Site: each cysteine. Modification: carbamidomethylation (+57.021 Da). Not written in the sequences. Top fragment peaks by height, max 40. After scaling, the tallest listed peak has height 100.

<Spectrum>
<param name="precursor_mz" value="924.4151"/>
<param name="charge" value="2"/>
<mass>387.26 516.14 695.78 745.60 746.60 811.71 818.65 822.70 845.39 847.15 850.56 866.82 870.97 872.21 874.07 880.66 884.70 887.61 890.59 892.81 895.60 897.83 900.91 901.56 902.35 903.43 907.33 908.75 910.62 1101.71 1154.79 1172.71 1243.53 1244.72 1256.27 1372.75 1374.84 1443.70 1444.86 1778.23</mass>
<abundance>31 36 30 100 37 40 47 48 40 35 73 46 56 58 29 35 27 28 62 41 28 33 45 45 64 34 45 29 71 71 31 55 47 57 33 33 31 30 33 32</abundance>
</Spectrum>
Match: ASAEAREGEEAAAEAEEK, 0.99
Formula: C73H118N22O34
Monoisotopic mass: 1846.8181 Da
Precursor mass error: -1.3 ppm
Share of listed intensity explained: 32%
Bonds covered: 9 of 17
Protein match: Protein flightless-1 homolog (Flii, Q9JJ28)
Protein positions: 959-976
Organism: Mus musculus
Observed mass: 1846.816 Da
Residues whose order the peaks leave open: A1-S2, A3-E4, A5-E9, E16-K18
Explained peaks: 818.65: y8, 745.60: y14++, 845.39: y16++, 901.56: b9, 516.14: b10++, 1101.71: b11, 1172.71: b12, 1243.53: b13, 1372.75: b14, 1443.70: b15, 884.70: b9-NH3, 1444.86: b15 M+1

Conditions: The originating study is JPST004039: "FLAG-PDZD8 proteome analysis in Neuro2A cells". Taxonomy: Mus musculus. Conditions of this sample: strain: Neuro2A; material: cells; extract: anti-FLAG immunoprecipitate. The digest was prepared with trypsin. Acquisition instrument: LTQ Orbitrap. Fragment masses are of low resolution, good to about 0.5 m/z.